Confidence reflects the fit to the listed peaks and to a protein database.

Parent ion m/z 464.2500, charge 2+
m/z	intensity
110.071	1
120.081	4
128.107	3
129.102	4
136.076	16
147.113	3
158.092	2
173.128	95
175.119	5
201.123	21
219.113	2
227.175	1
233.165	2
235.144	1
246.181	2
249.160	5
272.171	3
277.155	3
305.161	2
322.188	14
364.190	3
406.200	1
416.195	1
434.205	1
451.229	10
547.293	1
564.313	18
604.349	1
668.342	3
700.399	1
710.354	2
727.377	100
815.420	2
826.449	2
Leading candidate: TVYLEFR (very strong)
Modifications: none | Error: -0.8 ppm | Backbone bonds with an ion: 6 of 6 | Order not fixed by the main ion series: none
Assignments:
immonium F: 120.081
immonium Y: 136.076
y1-17: 158.092
a2: 173.128
y1: 175.119
b2: 201.123
int. YL-28: 249.160
int. YL: 277.155
y2-17: 305.161
y2: 322.188
b3: 364.190
int. YLE: 406.200
y3-17: 434.205
y3: 451.229
y4: 564.313
y5-17: 710.354
y5: 727.377
y6: 826.449

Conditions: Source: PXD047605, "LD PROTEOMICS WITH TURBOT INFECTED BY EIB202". The analysed material came from Scophthalmus maximus. The protease used was trypsin. The measurements used Q Exactive HF as the mass spectrometer and HCD for fragmentation.